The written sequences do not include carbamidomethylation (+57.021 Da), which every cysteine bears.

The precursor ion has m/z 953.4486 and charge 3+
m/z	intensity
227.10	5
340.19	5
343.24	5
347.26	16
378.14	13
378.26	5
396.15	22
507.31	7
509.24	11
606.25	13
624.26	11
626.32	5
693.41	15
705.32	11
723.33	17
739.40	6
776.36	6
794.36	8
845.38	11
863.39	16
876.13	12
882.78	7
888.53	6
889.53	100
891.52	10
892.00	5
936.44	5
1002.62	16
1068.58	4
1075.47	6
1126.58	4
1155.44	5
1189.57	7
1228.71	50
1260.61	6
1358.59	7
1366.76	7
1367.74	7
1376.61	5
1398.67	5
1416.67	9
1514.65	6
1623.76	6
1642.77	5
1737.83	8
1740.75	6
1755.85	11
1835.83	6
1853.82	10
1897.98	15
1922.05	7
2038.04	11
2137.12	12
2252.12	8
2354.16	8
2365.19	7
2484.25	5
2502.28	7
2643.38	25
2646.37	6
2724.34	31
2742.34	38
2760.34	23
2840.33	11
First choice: EEHLDVAS(+79.97)PDK(+4.03)ASS(+79.97)PELPVSVENIK(+4.03)
Confidence: good, 90%
Competing matches: EEHLDVAS(+79.97)PDK(+4.03)AS(+79.97)SPELPVSVENIK(+4.03) (speculative, 10%)
Calculated monoisotopic mass: 2857.3275 Da
Precursor error: -1.2 ppm
Matched intensity: 54%
Backbone bonds with an ion: 13 of 24
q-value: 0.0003
Species: Homo sapiens
Order not fixed by the main ion series: E1-H3, P9-A12, S13-S14, P15-E16, P18-V19, S20-V21, N23-K25
Peak assignments (top candidate):
y3 378.26
y4 507.31
y6 693.41
y8 889.53
y9 1002.62
y11 1228.71
y17 1897.98
b3 396.15
b4 509.24
b5 624.26
b6 723.33
b7 794.36
b12 1376.61
y19-H3PO4 2038.04
y20-H3PO4 2137.12
y21-H3PO4 2252.12
y21-H3PO4 2+ 1126.58
y23-H3PO4 2502.28
b3-H2O 378.14
b5-H2O 606.25
b6-H2O 705.32
b7-H2O 776.36
b8-H3PO4 863.39
b10-H3PO4 1075.47
b10-H2O 1155.44
b12-H2O 1358.59
internal-PE 227.10
internal-PEL 340.19
internal-PVSVEN 626.32

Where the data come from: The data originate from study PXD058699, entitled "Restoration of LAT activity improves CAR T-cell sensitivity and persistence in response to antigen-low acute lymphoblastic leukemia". The sample originates from Homo sapiens. Digested with trypsin. Tandem mass spectra were obtained on Q Exactive HF-X. Where isotope peaks gave a fragment's charge, it was converted to its singly charged m/z.